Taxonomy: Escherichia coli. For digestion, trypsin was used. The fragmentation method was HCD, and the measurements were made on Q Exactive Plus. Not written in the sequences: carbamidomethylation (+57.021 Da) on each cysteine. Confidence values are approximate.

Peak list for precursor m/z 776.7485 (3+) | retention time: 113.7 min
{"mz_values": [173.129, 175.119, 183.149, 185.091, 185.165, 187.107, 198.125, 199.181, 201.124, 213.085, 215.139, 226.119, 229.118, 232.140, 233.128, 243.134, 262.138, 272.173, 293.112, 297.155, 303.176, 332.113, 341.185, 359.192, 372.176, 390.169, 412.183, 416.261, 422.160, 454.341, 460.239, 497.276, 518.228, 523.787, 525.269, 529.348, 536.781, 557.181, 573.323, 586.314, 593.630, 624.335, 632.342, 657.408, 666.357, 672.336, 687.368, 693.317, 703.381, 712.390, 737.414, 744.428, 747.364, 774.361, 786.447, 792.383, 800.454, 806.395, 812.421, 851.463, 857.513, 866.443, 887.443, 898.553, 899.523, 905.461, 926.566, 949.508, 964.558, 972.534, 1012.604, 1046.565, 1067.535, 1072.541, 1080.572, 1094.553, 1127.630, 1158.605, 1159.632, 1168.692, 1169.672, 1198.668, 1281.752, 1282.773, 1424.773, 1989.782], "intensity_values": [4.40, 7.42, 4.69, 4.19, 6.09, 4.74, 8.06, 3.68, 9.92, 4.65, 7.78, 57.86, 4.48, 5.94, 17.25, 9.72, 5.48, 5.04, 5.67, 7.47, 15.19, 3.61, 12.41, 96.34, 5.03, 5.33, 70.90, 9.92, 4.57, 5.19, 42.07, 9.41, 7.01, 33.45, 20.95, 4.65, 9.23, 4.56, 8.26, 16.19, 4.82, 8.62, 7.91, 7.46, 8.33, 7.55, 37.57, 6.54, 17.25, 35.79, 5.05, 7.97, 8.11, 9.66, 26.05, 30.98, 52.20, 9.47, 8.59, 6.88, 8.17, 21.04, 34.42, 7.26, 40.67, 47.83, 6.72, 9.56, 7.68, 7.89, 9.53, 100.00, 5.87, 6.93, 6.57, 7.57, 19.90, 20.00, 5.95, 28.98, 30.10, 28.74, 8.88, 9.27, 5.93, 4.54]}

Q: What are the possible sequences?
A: VGTYEELIPQADLVINLTPDK
Posterior probability: 99%

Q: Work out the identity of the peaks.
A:
ion	m/z
y2	262.14
int(PQA)	297.16
y3-H2O	341.19
y3	359.19
int(EEL)	372.18
int(PQAD)	412.18
y4	460.24
int(PQADL)	525.27
y5	573.32
int(PQADLV)	624.34
y6	687.37
y13-H2O^2	703.38
y13^2	712.39
b7-H2O	774.36
b7	792.38
y7	800.45
b8-H2O	887.44
y8	899.52
b8	905.46
y9	1012.60
y10	1127.63
y11	1198.67
Apparently also in the isolation window: KVLLTLEELELPYEQILAGR (3+, m/z 776.45): y1 175.12, y2 232.14, y3 303.18, y4 416.26, b4 454.34, y5 529.35, y6 657.41, y7 786.45, y8 949.51, y9 1046.57